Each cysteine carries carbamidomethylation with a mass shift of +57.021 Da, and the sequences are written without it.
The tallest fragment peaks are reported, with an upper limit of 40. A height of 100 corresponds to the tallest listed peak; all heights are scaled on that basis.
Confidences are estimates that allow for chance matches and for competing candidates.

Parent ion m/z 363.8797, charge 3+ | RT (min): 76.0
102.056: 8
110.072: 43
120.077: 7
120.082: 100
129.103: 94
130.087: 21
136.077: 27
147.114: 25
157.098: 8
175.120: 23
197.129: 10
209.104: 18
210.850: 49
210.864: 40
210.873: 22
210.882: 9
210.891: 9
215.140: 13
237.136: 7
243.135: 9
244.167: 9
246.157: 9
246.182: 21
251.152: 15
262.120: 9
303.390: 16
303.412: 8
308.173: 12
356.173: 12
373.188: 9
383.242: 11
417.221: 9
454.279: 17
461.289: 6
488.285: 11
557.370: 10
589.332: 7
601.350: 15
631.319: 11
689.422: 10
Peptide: KFNVFAHVK, probability 0.99
Modifications: none | Elemental formula: C53H80N14O11 | Calculated monoisotopic mass: 1088.6131 Da | Precursor mass error: +3.8 ppm | Bond coverage: 5 of 8 | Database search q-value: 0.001 | Protein's organism: Drosophila melanogaster | Observed mass: 1088.617 Da | Residues the ladder does not order: K1-V4
Interpreted peaks:
y1 147.114
y2 246.182
y3 383.242
y4 454.279
y5 601.350
y1-H2O 129.103
y1-NH3 130.087
b3-NH3 373.188
int. AHV 308.173
int. FAH 356.173
imm. H 110.072
imm. F 120.082

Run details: The sample is from Drosophila melanogaster. Protease: trypsin. Frag. method: HCD.